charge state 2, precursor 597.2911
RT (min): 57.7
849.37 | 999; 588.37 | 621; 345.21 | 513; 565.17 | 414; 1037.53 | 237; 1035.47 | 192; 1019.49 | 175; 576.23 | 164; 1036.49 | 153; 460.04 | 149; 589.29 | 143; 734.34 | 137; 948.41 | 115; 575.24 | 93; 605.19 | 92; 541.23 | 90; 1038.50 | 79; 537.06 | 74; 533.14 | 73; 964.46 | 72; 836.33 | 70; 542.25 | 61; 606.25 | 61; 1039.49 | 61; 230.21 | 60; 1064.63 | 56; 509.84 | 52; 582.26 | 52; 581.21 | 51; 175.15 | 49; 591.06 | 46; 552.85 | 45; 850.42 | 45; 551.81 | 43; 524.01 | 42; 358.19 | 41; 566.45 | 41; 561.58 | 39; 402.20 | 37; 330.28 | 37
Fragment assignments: y1 at 175.15 | a2 at 330.28 | y3 at 345.21 | b2 at 358.19 | y4 at 460.04 | precursor-18^2+ at 588.37 | y5 at 589.29 | b4 at 605.19 | b5 at 734.34 | y7 at 836.33 | b6 at 849.37 | b6 isotope at 850.42 | b7 at 948.41 | b8 at 1019.49
Peptide call: [TMT6plex]-GASC[Carbamidomethyl]EDVAR
Match probability: 99%
Monoisotopic mass: 1192.5709 Da | Cleavages seen: 6 of 8 | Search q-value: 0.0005 | Observed mass: 1192.568 Da | Order taken from the database: G1-A2, S3-C4

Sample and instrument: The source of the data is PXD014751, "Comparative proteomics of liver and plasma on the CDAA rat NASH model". Taxon: Rattus norvegicus. The sample: strain: Han Wistar (RjHan:WI); time: 12 weeks on diet; diet: CDAA and CSAA animals mixed in one TMT plex. For digestion, trypsin was used. Precursors were fragmented using CID; instrument: Orbitrap Fusion Lumos. Fragment masses are of low resolution, good to about 0.5 m/z.